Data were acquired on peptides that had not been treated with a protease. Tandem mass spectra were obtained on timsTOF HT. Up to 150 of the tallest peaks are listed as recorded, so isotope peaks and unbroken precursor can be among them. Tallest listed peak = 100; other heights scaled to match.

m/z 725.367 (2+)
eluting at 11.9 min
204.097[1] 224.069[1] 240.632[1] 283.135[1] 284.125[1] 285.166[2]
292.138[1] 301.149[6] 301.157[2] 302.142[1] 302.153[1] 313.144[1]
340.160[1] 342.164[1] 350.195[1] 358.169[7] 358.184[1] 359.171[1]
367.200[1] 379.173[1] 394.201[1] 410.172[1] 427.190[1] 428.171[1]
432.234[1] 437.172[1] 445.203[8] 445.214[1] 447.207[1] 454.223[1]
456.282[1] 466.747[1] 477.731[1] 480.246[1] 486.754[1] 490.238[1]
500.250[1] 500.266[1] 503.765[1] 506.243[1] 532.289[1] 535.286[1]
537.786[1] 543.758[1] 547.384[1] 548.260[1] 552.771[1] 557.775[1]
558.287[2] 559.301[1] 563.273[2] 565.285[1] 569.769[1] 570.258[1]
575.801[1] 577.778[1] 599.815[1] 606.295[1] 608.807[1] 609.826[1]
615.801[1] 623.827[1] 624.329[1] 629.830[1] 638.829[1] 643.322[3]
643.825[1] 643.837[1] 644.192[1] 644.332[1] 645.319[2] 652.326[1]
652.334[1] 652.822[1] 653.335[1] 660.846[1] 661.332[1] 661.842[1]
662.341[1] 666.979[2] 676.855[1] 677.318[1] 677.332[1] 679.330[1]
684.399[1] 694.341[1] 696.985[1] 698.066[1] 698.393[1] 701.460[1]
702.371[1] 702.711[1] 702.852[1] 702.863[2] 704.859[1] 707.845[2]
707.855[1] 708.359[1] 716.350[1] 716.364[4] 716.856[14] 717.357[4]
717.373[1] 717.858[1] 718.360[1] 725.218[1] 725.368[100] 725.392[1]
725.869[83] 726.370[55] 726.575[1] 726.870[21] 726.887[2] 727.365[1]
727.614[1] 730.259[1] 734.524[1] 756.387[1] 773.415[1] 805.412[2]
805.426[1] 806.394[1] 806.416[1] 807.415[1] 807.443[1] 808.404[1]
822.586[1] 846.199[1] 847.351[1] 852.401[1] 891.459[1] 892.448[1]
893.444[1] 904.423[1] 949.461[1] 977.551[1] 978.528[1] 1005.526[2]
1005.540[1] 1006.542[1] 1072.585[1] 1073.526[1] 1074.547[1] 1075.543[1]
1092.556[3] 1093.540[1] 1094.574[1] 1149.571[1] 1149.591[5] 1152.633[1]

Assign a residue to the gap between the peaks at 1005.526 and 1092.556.
The peaks are 87.030 apart, matching serine (S) with residue mass 87.032.

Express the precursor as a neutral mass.
Multiplying (m/z − 1.00728) by 2 gives a neutral mass of 1448.719 Da.

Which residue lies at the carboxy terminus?
Glutamine, Q.

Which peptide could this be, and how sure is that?
* RQFMNKSLSGPGQ	0.99

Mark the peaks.
204.097 = y_2 | 284.125 = y_3-NH3 | 285.166 = b_2 | 301.149 = y_3 | 302.153 = y_3 iso1 | 340.160 = y_4-H2O | 358.169 = y_4 | 359.171 = y_4 iso1 | 394.201 = b_6-H2O++ | 427.190 = y_5-H2O | 432.234 = b_3 | 445.203 = y_5 | 558.287 = y_6 | 563.273 = b_4 | 643.322 = b_12-H2O++ | 643.825 = b_12-H2O++ iso1 | 644.332 = b_12-H2O++ iso2 | 645.319 = y_7 | 652.334 = b_12++ | 677.318 = b_5 | 716.364 = parent-H2O++ | 716.856 = parent-NH3++ | 717.357 = parent-NH3++ iso1 | 717.858 = parent-NH3++ iso2 | 718.360 = parent-NH3++ iso3 | 725.368 = parent++ | 725.869 = parent++ iso1 | 726.370 = parent++ iso2 | 726.870 = parent++ iso3 | 756.387 = y_8-NH3 | 773.415 = y_8 | 805.412 = b_6 | 806.416 = b_6 iso1 | 892.448 = b_7 | 893.444 = b_7 iso1 | 1005.526 = b_8 | 1074.547 = b_9-H2O | 1075.543 = b_9-H2O iso1 | 1092.556 = b_9 | 1149.591 = b_10